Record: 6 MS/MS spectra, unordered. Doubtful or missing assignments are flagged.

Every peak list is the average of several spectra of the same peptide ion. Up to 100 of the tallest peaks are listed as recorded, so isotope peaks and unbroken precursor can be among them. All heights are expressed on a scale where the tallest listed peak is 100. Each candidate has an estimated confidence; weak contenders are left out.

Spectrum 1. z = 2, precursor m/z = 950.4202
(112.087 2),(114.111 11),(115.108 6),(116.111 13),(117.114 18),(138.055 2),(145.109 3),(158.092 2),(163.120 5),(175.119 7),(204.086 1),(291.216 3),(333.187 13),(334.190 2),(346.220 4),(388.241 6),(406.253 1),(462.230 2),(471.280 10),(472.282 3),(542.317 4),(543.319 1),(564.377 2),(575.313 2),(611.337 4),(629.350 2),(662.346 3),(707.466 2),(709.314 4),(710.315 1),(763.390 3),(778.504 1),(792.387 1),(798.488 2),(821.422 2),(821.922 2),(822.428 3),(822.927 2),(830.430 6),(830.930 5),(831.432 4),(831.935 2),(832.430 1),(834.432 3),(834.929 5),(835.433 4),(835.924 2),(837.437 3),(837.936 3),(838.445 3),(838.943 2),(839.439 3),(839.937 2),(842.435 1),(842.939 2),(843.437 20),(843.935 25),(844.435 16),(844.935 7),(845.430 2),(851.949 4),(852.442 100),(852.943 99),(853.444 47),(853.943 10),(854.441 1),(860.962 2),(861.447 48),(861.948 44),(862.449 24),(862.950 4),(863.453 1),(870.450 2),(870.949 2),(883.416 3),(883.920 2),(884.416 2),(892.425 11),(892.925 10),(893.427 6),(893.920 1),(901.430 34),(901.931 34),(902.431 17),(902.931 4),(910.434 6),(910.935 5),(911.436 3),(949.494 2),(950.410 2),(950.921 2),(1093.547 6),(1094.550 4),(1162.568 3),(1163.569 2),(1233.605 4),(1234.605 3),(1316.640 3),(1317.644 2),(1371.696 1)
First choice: [iTRAQ4plex]-SRT[Phospho]AS[Phospho]GSSVTSLEGTR
Reliability: 65%
Lower-ranked matches: [iTRAQ4plex]-S[Phospho]RTAS[Phospho]GSSVTSLEGTR, probability 25%
Too few site-determining ions to place the modification firmly.
Protein: Protein NDRG1 (Ndrg1, Q62433)
Ion assignments for the first candidate: 901.931: parent-H3PO4^2+ 13C, 901.430: parent-H3PO4^2+, 117.114: reporter ion, 902.431: parent-H3PO4^2+ 13C2, 116.111: reporter ion, 333.187: y3, 114.111: reporter ion, 471.280: b3-H3PO4, 175.119: y1, 115.108: reporter ion, 1093.547: y11, 388.241: b2, 542.317: b4-H3PO4, 1233.605: y13-H3PO4, 709.314: b5-H3PO4, 902.931: parent-H3PO4^2+ 13C3, 1094.550: y11 13C, 763.390: y7, 145.109: intact tag, 1162.568: y12-H3PO4, 1234.605: y13-H3PO4 13C, 472.282: b3-H3PO4 13C, 662.346: y6, 950.410: parent^2+, 950.921: parent^2+ 13C, 112.087: imm R-NH3, 1163.569: y12-H3PO4 13C, 334.190: y3 13C, 462.230: y4, 158.092: y1-NH3, 575.313: y5, 710.315: b5-H3PO4 13C, 543.319: b4-H3PO4 13C

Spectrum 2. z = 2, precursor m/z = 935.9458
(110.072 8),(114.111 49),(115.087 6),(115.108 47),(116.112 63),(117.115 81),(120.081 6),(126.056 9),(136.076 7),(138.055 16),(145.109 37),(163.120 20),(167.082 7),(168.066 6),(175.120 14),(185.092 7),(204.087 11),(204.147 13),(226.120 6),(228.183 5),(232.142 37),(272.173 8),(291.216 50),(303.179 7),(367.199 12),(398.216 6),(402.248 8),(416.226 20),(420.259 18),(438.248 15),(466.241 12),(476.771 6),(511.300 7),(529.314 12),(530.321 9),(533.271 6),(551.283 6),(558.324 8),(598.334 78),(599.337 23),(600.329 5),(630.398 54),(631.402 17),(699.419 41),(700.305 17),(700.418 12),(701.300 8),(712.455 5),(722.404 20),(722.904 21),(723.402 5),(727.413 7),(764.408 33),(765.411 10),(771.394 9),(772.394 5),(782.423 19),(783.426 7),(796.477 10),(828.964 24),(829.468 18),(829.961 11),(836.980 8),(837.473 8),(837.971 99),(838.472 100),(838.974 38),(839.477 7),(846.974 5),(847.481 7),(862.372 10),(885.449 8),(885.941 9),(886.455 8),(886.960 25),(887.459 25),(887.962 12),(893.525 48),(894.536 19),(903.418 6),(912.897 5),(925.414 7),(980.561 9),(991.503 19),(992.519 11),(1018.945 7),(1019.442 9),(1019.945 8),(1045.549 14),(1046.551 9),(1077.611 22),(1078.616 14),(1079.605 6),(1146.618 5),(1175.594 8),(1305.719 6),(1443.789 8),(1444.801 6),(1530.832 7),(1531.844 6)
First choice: [iTRAQ4plex]-SPSLS[Phospho]PSPPS[Phospho]PIEK[iTRAQ4plex]
Reliability: 99%
Lower-ranked matches: nothing close
Protein: Microtubule-associated protein 1B (Map1b, P14873)
Ion assignments: 117.115: reporter ion, 598.334: b5-H3PO4, 116.112: reporter ion, 630.398: y4, 291.216: y1, 114.111: reporter ion, 893.525: y7-H3PO4, 115.108: reporter ion, 699.419: y5-H3PO4, 232.142: b1, 145.109: intact tag, 887.459: parent-H3PO4^2+ 13C, 886.960: parent-H3PO4^2+, 599.337: b5-H3PO4 13C, 1077.611: y9-H3PO4, 416.226: b3, 894.536: y7-H3PO4 13C, 782.423: b7-H3PO4, 991.503: y7, 420.259: y2, 631.402: y4 13C, 1078.616: y9-H3PO4 13C, 204.147: a1, 887.962: parent-H3PO4^2+ 13C2, 700.418: y5-H3PO4 13C, 529.314: b4, 992.519: y7 13C, 796.477: y6-H3PO4, 980.561: y8-H3PO4, 771.394: y13-H3PO4^2+, 1175.594: y9, 701.300: internal-PPS[Phospho]PIE, 402.248: y2-H2O, 511.300: b4-H2O, 167.082: internal-PS-H2O, 185.092: internal-PS, 783.426: b7-H3PO4 13C, 398.216: b3-H2O, 1079.605: y9-H3PO4 13C2

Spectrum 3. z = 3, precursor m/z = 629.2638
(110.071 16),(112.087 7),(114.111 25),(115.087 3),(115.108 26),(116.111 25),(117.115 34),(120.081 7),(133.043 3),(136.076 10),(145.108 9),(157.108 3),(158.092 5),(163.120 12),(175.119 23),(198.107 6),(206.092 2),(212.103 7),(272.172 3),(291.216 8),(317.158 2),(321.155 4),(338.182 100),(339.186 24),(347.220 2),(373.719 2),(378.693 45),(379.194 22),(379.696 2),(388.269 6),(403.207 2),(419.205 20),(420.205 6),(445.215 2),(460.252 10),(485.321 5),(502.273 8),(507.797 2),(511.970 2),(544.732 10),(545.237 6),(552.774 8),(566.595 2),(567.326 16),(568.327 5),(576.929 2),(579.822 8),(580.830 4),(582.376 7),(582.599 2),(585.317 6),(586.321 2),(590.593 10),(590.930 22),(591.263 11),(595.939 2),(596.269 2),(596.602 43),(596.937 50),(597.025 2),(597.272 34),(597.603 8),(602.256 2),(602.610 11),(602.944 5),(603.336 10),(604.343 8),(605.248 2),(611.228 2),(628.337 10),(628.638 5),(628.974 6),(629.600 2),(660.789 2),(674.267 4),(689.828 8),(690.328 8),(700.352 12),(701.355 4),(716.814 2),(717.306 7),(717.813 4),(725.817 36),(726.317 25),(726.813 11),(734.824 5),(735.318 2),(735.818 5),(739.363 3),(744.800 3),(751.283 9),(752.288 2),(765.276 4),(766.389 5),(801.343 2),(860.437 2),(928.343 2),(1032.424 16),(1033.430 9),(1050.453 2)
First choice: [iTRAQ4plex]-RSQS[Phospho]DC[Carbamidomethyl]GDFRDYR
Reliability: 85%
Lower-ranked matches: [iTRAQ4plex]-RS[Phospho]QSDC[Carbamidomethyl]GDFRDYR, probability 10%
Too few site-determining ions to place the modification firmly.
Protein: CapZ-interacting protein (Rcsd1, Q3UZA1)
Ion assignments for the first candidate: 338.182: y2, 596.937: parent-H3PO4^3+ 13C, 378.693: y5^2+, 596.602: parent-H3PO4^3+, 725.817: b11-H3PO4^2+, 117.115: reporter ion, 597.272: parent-H3PO4^3+ 13C2, 115.108: reporter ion, 114.111: reporter ion, 726.317: b11-H3PO4^2+ 13C, 116.111: reporter ion, 339.186: y2 13C, 175.119: y1, 379.194: y5^2+ 13C, 419.205: internal-DFR, 1032.424: b8-H3PO4, 700.352: b5-H3PO4, 726.813: b11-H3PO4^2+ 13C2, 136.076: imm Y, 544.732: y8^2+, 1033.430: b8-H3PO4 13C, 145.108: intact tag, 597.603: parent-H3PO4^3+ 13C3, 112.087: imm R-NH3, 120.081: imm F, 585.317: b4-H3PO4, 420.205: internal-DFR 13C, 545.237: y8^2+ 13C, 158.092: y1-NH3, 321.155: y2-NH3, 701.355: b5-H3PO4 13C, 133.043: imm C(cam), 157.108: y1-H2O, 379.696: y5^2+ 13C2, 586.321: b4-H3PO4 13C

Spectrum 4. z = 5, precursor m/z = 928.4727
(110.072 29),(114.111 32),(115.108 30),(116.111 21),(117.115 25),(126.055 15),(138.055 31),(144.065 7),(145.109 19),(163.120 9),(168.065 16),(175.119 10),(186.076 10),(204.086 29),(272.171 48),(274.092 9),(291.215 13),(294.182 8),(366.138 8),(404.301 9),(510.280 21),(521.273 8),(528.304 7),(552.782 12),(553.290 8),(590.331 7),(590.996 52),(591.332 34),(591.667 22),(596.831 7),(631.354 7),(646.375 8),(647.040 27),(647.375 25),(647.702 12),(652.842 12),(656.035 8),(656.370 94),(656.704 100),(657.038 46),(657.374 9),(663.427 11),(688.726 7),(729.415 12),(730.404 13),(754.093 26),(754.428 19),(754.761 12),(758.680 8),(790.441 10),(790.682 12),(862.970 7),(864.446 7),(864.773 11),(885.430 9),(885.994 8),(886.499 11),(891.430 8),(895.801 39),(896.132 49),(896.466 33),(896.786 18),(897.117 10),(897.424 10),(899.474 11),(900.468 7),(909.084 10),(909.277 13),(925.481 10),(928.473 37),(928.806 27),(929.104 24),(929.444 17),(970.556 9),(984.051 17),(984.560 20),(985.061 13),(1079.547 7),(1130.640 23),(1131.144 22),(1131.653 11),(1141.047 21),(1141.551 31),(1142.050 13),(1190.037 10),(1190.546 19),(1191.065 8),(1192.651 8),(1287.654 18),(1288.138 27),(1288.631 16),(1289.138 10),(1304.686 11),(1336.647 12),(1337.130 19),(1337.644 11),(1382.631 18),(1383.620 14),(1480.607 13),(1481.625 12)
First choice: [iTRAQ4plex]-VHEPPREDTVPPK[iTRAQ4plex]PVPPVPPPTQHLQPEGDVSQQSGGS[Phospho]PR
Reliability: 80%
Lower-ranked matches: [iTRAQ4plex]-VHEPPREDTVPPK[iTRAQ4plex]PVPPVPPPTQHLQPEGDVSQQS[Phospho]GGSPR, probability 10%
Too few site-determining ions to place the modification firmly.
Protein: Nuclear receptor corepressor 2 (Ncor2, Q9WU42)
Ion assignments for the first candidate: 656.704: b15^3+ 13C, 656.370: b15^3+, 590.996: b13^3+, 272.171: y2, 657.038: b15^3+ 13C2, 928.473: parent^5+, 591.332: b13^3+ 13C, 114.111: reporter ion, 1141.551: y22-H3PO4^2+ 13C, 115.108: reporter ion, 110.072: imm H, 754.093: b18^3+, 117.115: reporter ion, 1130.640: b18^2+, 591.667: b13^3+ 13C2, 1131.144: b18^2+ 13C, 116.111: reporter ion, 510.280: b3, 1141.047: y22-H3PO4^2+, 984.560: b15^2+ 13C, 1337.130: y25^2+ 13C, 754.428: b18^3+ 13C, 145.109: intact tag, 1190.546: y22^2+ 13C, 1382.631: y14-H3PO4, 1287.654: b10-NH3, 984.051: b15^2+, 1383.620: y14-H3PO4 13C, 1480.607: y14, 985.061: b15^2+ 13C2, 1142.050: y22-H3PO4^2+ 13C2, 1336.647: y25^2+, 754.761: b18^3+ 13C2, 552.782: b8^2+, 652.842: b10^2+, 1481.625: y14 13C, 1131.653: b18^2+ 13C2, 663.427: internal-PPK[iTRAQ4plex]PV, 886.499: b13^2+ 13C, 1337.644: y25^2+ 13C2, 1304.686: b10, 175.119: y1, 1190.037: y22^2+, 657.374: b15^3+ 13C3, 885.430: y9-H3PO4, 1191.065: y22^2+ 13C2, 885.994: b13^2+, 891.430: y25^3+, 521.273: internal-PPPTQ, 553.290: b8^2+ 13C, 294.182: internal-VPP, 688.726: b16^3+

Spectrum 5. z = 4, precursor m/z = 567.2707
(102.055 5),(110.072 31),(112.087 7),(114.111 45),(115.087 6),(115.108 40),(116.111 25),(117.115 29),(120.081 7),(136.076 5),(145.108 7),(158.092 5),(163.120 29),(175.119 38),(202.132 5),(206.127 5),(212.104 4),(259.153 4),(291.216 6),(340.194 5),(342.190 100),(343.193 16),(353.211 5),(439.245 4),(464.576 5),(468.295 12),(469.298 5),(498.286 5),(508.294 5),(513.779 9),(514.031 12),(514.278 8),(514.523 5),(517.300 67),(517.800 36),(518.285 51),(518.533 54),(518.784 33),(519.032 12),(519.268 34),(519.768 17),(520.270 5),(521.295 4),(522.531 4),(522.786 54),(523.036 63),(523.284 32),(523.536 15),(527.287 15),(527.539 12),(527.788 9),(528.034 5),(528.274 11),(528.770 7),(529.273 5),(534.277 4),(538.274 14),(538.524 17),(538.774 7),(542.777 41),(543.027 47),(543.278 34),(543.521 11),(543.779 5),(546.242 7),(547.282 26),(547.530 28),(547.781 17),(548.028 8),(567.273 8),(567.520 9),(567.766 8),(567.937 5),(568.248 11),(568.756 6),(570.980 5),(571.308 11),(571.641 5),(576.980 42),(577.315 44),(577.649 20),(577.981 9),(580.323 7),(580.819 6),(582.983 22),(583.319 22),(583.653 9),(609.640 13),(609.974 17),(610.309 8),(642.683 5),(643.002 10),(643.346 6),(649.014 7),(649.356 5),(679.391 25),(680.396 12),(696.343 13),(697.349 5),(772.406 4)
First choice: [iTRAQ4plex]-GGT[Phospho]PAGSTRGS[Phospho]PTRPNPPVR
Reliability: 75%
Lower-ranked matches: [iTRAQ4plex]-GGT[Phospho]PAGSTRGSPT[Phospho]RPNPPVR, probability 15%
Too few site-determining ions to place the modification firmly.
Protein: Dihydropyrimidinase-related protein 3 (Dpysl3, Q62188)
Ion assignments for the first candidate: 342.190: b3-H3PO4, 517.300: y9^2+, 543.027: parent-H3PO4^4+ 13C, 114.111: reporter ion, 542.777: parent-H3PO4^4+, 115.108: reporter ion, 175.119: y1, 517.800: y9^2+ 13C, 543.278: parent-H3PO4^4+ 13C2, 117.115: reporter ion, 116.111: reporter ion, 679.391: y6, 609.974: y17^3+ 13C, 343.193: b3-H3PO4 13C, 609.640: y17^3+, 468.295: y4, 680.396: y6 13C, 543.521: parent-H3PO4^4+ 13C3, 567.520: parent^4+ 13C, 567.766: parent^4+ 13C2, 567.273: parent^4+, 610.309: y17^3+ 13C2, 112.087: imm R-NH3, 580.323: y11-H3PO4^2+, 145.108: intact tag, 580.819: y11-H3PO4^2+ 13C, 469.298: y4 13C, 158.092: y1-NH3, 508.294: y9-H2O^2+, 202.132: b1, 259.153: b2, 439.245: b4-H3PO4

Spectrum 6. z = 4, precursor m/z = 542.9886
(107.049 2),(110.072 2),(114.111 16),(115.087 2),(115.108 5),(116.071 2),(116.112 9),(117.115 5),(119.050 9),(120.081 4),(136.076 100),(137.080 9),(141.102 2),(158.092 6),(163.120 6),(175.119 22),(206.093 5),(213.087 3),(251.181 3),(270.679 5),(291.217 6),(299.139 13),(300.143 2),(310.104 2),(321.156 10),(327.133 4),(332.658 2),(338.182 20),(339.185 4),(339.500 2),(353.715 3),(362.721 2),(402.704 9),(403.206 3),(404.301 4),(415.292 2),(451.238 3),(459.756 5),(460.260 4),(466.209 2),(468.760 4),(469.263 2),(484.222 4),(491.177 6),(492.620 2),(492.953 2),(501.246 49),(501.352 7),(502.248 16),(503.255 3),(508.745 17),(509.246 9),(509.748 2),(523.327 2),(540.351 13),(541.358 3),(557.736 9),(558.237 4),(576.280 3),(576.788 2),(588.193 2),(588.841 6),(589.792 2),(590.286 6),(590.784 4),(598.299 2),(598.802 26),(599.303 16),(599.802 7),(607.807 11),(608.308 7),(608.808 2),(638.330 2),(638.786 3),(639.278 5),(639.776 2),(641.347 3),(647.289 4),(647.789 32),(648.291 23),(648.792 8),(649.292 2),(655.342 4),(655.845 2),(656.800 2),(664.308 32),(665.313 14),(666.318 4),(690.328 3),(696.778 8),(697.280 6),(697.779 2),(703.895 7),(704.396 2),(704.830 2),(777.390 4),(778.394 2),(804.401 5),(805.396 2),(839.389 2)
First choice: [iTRAQ4plex]-RRT[Phospho]PS[Phospho]PDYDLYYYR
Reliability: 99%
Lower-ranked matches: nothing close
Protein: Titin (Ttn, A2ASS6)
Ion assignments: 136.076: imm Y, 501.246: y3, 664.308: y4, 647.789: b9-H3PO4^2+, 648.291: b9-H3PO4^2+ 13C, 175.119: y1, 338.182: y2, 508.745: b7-H3PO4^2+, 114.111: reporter ion, 502.248: y3 13C, 665.313: y4 13C, 299.139: internal-YY-CO, 540.351: b3-H3PO4, 321.156: y2-NH3, 402.704: b5-H3PO4^2+, 557.736: b7^2+, 116.112: reporter ion, 137.080: imm Y 13C, 509.246: b7-H3PO4^2+ 13C, 696.778: b9^2+, 648.792: b9-H3PO4^2+ 13C2, 697.280: b9^2+ 13C, 491.177: internal-PDYD, 158.092: y1-NH3, 117.115: reporter ion, 804.401: b5-H3PO4, 115.108: reporter ion, 270.679: b3-H3PO4^2+, 558.237: b7^2+ 13C, 484.222: y3-NH3, 777.390: y5, 327.133: internal-YY, 666.318: y4 13C2, 647.289: y4-NH3, 339.185: y2 13C, 403.206: b5-H3PO4^2+ 13C, 541.358: b3-H3PO4 13C, 503.255: y3 13C2, 213.087: internal-PD, 778.394: y5 13C, 300.143: internal-YY-CO 13C, 649.292: b9-H3PO4^2+ 13C3, 509.748: b7-H3PO4^2+ 13C2, 805.396: b5-H3PO4 13C, 332.658: y4^2+, 638.330: b3, 697.779: b9^2+ 13C2

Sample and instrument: Organism of origin: Mus musculus. These are HCD spectra.